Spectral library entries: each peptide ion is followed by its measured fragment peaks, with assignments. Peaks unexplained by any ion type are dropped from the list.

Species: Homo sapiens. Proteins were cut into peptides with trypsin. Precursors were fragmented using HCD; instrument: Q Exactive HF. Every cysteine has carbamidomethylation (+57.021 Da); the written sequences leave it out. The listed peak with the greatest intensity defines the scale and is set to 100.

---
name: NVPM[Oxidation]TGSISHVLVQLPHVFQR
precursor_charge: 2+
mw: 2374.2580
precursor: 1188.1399
mz: [175.12, 186.12, 245.10, 303.18, 346.14, 450.25, 549.32, 766.40, 783.42, 896.51, 959.54, 1007.54, 1024.57, 1049.58, 1050.08, 1072.58, 1073.07, 1081.58, 1123.64, 1156.14, 1179.62, 1236.72, 1252.65, 1287.71, 1335.79, 1351.70, 1472.85, 1479.76, 1528.85, 1542.86, 1559.88, 1592.84, 1817.02, 1818.02, 2098.15]
intensity: [10, 11, 10, 5, 7, 18, 5, 6, 75, 24, 7, 5, 43, 65, 100, 4, 10, 54, 27, 39, 10, 56, 5, 4, 27, 6, 25, 6, 4, 4, 34, 5, 7, 9, 5]
ann: ["y(1)", "a(2)", "internal PM[Oxidation]", "y(2)", "internal PM[Oxidation]T", "y(3)", "y(4)", "y(6)-NH3", "y(6)", "y(7)", "y(17) 2+", "y(8)-NH3", "y(8)", "y(19)-CH4SO 2+", "y(19)-CH4SO 2+ isotope", "y(19)-H2O 2+", "y(19)-NH3 2+", "y(19) 2+", "y(9)", "parent-CH4SO 2+", "parent-NH3 2+", "y(10)", "b(12)", "b(13)-CH4SO", "y(11)", "b(13)", "y(12)", "b(14)", "b(15)-CH4SO", "y(13)-NH3", "y(13)", "b(15)", "y(16)", "y(16) isotope", "y(19)-CH4SO"]
Chance of being right: 0.99

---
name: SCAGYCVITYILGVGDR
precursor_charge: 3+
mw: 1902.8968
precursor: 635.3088
mz: [136.08, 158.09, 175.12, 237.12, 248.07, 265.12, 347.17, 446.24, 486.23, 503.26, 599.32, 616.34, 699.22, 729.43, 798.29, 892.48, 993.53, 1106.63]
intensity: [46, 5, 35, 6, 6, 5, 5, 10, 6, 100, 7, 68, 7, 33, 17, 29, 38, 8]
ann: ["Y immonium", "y(1)-NH3", "y(1)", "internal TY-CO", "b(2)", "internal TY", "y(3)", "y(4)", "y(5)-NH3", "y(5)", "y(6)-NH3", "y(6)", "b(6)", "y(7)", "b(7)", "y(8)", "y(9)", "y(10)"]
Chance of being right: 0.99

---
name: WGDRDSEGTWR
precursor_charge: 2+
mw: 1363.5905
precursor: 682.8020
mz: [102.06, 112.09, 158.09, 159.09, 175.12, 344.17, 503.74, 519.27, 630.26, 673.79, 674.29, 735.34, 818.34, 846.33, 850.36, 903.36, 986.39, 1004.40, 1161.48, 1162.49]
intensity: [20, 12, 19, 100, 91, 15, 49, 37, 23, 34, 47, 34, 11, 19, 21, 11, 11, 20, 17, 22]
ann: ["E immonium", "R-NH3 immonium", "y(1)-NH3", "W immonium", "y(1)", "y(2)-NH3", "y(8) 2+", "y(4)", "b(5)", "parent-H2O 2+", "parent-NH3 2+", "y(6)", "a(7)", "b(7)", "y(7)", "b(8)", "b(9)-H2O", "b(9)", "y(10)-NH3", "y(10)-NH3 isotope"]
Chance of being right: 0.99